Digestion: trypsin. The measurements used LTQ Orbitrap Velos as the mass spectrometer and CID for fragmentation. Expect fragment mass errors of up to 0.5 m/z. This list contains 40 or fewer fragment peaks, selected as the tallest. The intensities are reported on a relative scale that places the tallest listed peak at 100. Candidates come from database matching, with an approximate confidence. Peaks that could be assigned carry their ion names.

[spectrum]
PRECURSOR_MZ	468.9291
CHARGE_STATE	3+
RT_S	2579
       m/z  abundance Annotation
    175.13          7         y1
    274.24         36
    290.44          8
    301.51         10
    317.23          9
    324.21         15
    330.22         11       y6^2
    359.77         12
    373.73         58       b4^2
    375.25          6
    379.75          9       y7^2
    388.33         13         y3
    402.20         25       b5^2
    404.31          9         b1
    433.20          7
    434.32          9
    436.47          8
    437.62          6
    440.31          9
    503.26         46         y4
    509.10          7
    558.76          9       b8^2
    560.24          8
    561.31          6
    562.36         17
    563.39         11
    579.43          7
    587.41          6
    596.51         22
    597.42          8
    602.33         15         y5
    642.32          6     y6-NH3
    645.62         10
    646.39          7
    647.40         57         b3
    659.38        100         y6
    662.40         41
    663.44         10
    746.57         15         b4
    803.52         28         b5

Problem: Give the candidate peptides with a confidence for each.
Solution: (itraq8)-VNEVGVDVNR
Match probability: 0.99

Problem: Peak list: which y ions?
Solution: y1, y3, y4, y5, y6 and y7.